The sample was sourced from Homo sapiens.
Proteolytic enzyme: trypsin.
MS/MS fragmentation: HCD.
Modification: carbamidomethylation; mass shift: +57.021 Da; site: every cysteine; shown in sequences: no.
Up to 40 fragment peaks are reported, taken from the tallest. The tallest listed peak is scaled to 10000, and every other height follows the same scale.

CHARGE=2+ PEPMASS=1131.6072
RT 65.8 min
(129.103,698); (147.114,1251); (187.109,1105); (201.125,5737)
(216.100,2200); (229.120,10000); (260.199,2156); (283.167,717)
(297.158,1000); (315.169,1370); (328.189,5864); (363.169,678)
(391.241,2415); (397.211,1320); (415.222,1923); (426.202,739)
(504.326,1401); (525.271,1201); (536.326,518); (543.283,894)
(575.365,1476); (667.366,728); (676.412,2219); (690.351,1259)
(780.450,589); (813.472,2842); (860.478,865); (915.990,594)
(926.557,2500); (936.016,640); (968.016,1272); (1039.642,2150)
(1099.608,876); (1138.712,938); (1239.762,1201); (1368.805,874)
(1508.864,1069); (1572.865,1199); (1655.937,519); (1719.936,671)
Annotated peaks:
147.114 → y1+ +K
260.199 → y2+ +L
391.241 → y3+ +M
504.326 → y4+ +L
575.365 → y5+ +A
676.412 → y6+ +T
813.472 → y7+ +H
926.557 → y8+ +L
1039.642 → y9+ +I
1138.712 → y10+ +V
1239.762 → y11+ +T
1368.805 → y12+ +E
1572.865 → y14+ +GM[Oxidation]
1719.936 → y15+ +F
860.478 → y15++
968.016 → y17++ +SQ
229.120 → b2+ +DI
328.189 → b3+ +V
415.222 → b4+ +S
543.283 → b5+ +Q
690.351 → b6+ +F
129.103 → y1-H2O+
1508.864 → y14-CH4SO+
1655.937 → y15-CH4SO+
915.990 → y16-NH3++
936.016 → y17-CH4SO++
397.211 → b4-H2O+
525.271 → b5-H2O+
201.125 → a2+
1099.608 → precursor-CH4SO++
187.109 → internal VS
216.100 → internal SQ
297.158 → internal VSQ-H2O
315.169 → internal VSQ
363.169 → internal SQF
Top candidate: DIVSQFGM[Oxidation]ETVILHTALMLK
Confidence: 99%
Theoretical neutral mass: 2261.1800 Da | Precursor neutral mass: 2261.200 Da | Stretches of unproven order: D1-I2, G7-M8